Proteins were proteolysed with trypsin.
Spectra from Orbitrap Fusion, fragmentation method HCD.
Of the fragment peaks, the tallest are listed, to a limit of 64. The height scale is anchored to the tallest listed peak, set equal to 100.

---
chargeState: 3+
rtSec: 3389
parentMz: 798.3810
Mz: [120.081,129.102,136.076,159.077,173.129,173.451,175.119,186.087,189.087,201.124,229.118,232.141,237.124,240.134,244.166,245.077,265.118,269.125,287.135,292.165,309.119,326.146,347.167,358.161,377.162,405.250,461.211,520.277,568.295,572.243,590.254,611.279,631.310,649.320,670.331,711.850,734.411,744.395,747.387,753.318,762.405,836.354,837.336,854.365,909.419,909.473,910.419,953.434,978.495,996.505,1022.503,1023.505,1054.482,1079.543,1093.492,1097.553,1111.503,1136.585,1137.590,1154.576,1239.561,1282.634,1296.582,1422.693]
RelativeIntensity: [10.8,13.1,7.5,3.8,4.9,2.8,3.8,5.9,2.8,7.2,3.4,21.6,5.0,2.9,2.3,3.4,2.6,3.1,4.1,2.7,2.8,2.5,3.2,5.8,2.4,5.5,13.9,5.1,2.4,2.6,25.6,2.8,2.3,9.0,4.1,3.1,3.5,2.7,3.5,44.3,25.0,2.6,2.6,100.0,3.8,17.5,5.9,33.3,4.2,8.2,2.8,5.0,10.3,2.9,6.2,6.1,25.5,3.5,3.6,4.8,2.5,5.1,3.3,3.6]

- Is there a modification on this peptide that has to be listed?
  Nope.

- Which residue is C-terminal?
  Arginine, symbol R.

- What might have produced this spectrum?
  1. KYIDEIFSTGQGTVTYENDGR 99%

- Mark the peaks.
  - 175.119: y1+ +R
- 232.141: y2+ +G
- 347.167: y3+ +D
- 461.211: y4+ +N
- 590.254: y5+ +E
- 753.318: y6+ +Y
- 377.162: y6++
- 854.365: y7+ +T
- 953.434: y8+ +V
- 1054.482: y9+ +T
- 1111.503: y10+ +G
- 1239.561: y11+ +Q
- 1296.582: y12+ +G
- 292.165: b2+ +KY
- 405.250: b3+ +I
- 520.277: b4+ +D
- 649.320: b5+ +E
- 762.405: b6+ +I
- 909.473: b7+ +F
- 996.505: b8+ +S
- 1097.553: b9+ +T
- 1154.576: b10+ +G
- 1282.634: b11+ +Q
- 670.331: b12++ +G
- 572.243: y5-H2O+
- 836.354: y7-H2O+
- 837.336: y7-NH3+
- 1093.492: y10-H2O+
- 611.279: y11-H2O++
- 631.310: b5-H2O+
- 744.395: b6-H2O+
- 978.495: b8-H2O+
- 1079.543: b9-H2O+
- 1422.693: b13-H2O+
- 711.850: b13-H2O++
- 734.411: a6+
- 159.077: int(TG)
- 173.129: int(TV-CO)
- 186.087: int(GQ)
- 189.087: int(ST)
- 201.124: int(TV)
- 229.118: int(ID)
- 237.124: int(TY-CO)
- 245.077: int(DE)
- 265.118: int(TY)
- 269.125: int(TGQ-H2O)
- 287.135: int(TGQ)
- 358.161: int(IDE)
- 120.081: Imm-F
- 136.076: Imm-Y

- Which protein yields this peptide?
  Modulator of drug activity B (SMUL_1411, A0AA86E2E4, Sulfurospirillum multivorans), residues 81 to 101.